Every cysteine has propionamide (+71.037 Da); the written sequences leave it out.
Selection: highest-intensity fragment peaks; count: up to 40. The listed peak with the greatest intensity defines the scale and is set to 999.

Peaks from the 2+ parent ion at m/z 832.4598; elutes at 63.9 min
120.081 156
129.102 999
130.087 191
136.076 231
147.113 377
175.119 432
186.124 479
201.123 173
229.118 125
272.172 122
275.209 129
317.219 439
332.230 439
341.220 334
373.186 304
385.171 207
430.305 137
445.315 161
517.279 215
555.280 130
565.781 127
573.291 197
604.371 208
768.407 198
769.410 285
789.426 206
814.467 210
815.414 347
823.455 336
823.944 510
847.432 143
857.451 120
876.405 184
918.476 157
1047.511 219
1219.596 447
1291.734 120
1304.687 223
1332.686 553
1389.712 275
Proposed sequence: RTDIFGVEETAIGKK
Certainty: 99%
Elemental formula: C73H122N20O24; Monoisotopic mass: 1662.8941 Da; Precursor error: +6.6 ppm; Share of listed intensity explained: 62%; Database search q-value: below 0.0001; Source protein: Splicing factor 3A subunit 1 (SF3A1, Q15459); Protein positions: 473-487; Organism: Homo sapiens; Measured neutral mass: 1662.905 Da; Order not shown by the fragments: R1-D3, I4-V7, T10-A11
Interpreted peaks: 120.081 [immonium F] | 129.102 [y1-H2O] | 130.087 [y1-NH3] | 147.113 [y1] | 186.124 [internal-GK] | 201.123 [internal-DI-CO] | 229.118 [internal-DI] | 275.209 [y2] | 332.230 [y3] | 373.186 [b3] | 445.315 [y4] | 565.781 [b10-H2O 2+] | 789.426 [b7] | 823.455 [parent-H2O 2+] | 823.944 [parent-NH3 2+] | 918.476 [b8] | 1047.511 [b9] | 1219.596 [b11] | 1291.734 [y12] | 1304.687 [a12] | 1332.686 [b12] | 1389.712 [b13]

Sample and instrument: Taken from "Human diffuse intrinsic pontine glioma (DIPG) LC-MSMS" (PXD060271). Source species: Homo sapiens. The enzyme used for digestion was trypsin. These are HCD spectra acquired on Q Exactive HF.